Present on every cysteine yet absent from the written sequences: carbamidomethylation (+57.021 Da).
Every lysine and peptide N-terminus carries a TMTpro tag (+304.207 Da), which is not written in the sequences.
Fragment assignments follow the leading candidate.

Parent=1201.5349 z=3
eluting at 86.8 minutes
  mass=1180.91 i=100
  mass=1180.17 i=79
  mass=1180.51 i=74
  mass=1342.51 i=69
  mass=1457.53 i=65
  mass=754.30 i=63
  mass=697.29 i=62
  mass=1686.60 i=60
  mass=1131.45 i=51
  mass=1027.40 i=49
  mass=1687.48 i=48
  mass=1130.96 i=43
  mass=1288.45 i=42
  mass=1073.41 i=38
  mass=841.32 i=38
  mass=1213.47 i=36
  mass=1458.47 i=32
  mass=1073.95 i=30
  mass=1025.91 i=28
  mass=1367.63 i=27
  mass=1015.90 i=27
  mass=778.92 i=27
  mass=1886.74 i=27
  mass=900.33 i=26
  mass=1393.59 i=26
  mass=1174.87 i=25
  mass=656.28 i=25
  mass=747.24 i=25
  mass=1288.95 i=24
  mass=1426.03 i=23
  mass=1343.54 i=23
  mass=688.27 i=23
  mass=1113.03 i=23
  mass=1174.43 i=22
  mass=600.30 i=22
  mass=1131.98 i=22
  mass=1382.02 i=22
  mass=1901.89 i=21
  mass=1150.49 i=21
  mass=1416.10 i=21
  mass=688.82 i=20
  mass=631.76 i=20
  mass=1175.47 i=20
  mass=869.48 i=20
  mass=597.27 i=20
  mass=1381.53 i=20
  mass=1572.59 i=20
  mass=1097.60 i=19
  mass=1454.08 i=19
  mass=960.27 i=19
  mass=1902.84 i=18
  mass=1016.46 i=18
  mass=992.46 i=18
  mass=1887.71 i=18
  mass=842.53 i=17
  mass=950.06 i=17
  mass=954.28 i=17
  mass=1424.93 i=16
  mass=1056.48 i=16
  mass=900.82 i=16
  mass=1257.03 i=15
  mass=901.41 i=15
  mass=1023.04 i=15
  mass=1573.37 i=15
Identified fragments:
m/z 600.30: y5
m/z 697.29: y6
m/z 754.30: y7
m/z 841.32: y8
m/z 1027.40: y9
m/z 1213.47: y11
m/z 1342.51: y12
m/z 1457.53: y13
m/z 1572.59: y14
m/z 1686.60: y15
m/z 1886.74: y17
m/z 1056.48: b7
m/z 597.27: b8^2
m/z 1393.59: b10
m/z 778.92: b11^2
m/z 1015.90: b15^2
m/z 1073.41: b16^2
m/z 1131.45: b17^2
m/z 1288.45: b20^2
m/z 1382.02: b21^2
m/z 1424.93: b22^2
m/z 1454.08: b23^2
m/z 950.06: b14-H2O^2
m/z 1416.10: b22-H2O^2
m/z 1343.54: y12 M+1
m/z 1458.47: y13 M+1
m/z 1687.48: y15 M+1
m/z 1887.71: y17 M+1
Proposed peptide: GFTM(+15.99)IGEHSIYCTVNDDEGEWSGPPPACR
Confidence: 0.99
Molecular formula: C148[13C]7H229N39[15N]2O52S3 | Calculated mass: 3601.5873 Da | Precursor error: -1.2 ppm | Intensity explained: 50% | Cleavages seen: 15 of 28 | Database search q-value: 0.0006 | Measured neutral mass: 3601.583 Da | Stretches of unproven order: G1-E7, S9-I10, T13-V14, G19-E20, P25-R29

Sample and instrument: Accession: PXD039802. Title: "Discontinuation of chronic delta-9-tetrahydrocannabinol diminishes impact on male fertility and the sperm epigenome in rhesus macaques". The specimen is from Macaca mulatta. Sample conditions: run type: fraction series; material: seminal fluid; mixed conditions: pre-THC, moderate THC, heavy THC and post-discontinuation samples plus pooled reference. Protein digestion was performed with trypsin. Data were collected on Orbitrap Fusion. Fragment m/z values are accurate only to about 0.5.